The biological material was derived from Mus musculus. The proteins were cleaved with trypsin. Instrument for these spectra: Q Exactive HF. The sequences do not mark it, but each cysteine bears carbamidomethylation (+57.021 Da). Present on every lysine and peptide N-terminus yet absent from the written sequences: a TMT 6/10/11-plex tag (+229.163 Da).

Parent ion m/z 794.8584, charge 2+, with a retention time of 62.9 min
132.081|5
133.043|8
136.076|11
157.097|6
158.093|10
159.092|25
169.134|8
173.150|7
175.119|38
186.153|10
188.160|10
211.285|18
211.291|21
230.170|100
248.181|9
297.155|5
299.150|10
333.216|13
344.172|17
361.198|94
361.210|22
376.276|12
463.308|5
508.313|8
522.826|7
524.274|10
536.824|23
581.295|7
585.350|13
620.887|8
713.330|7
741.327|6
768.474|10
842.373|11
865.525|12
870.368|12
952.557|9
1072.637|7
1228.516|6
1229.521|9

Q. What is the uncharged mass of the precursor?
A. 1587.702 Da, calculated as (m/z − 1.00728) × 2.

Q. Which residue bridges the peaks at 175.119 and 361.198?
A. A gap of 186.079 fits tryptophan (W), residue mass 186.079.

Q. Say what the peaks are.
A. 175.12 = y1 +R, 361.20 = y2 +W, 361.21 = b1 +M, 524.27 = b2 +Y, 581.30 = b3 +G, 741.33 = b4 +C, 870.37 = b5 +E, 1228.52 = b9, 158.09 = y1-NH3, 344.17 = y2-NH3, 333.22 = a1, 713.33 = a4, 842.37 = a5, 157.10 = int(VG), 133.04 = imm C(cam), 136.08 = imm Y, 159.09 = imm W, 230.17 = whole tag

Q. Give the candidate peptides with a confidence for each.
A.
1. MYGCEVGSDWR (prob. 95%)
2. MYGCDLGSDWR (prob. 5%)
The evidence is split between these peptides.

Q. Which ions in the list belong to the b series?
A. b1, b2, b3, b4, b5 and b9.

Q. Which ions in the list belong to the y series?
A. y1 and y2.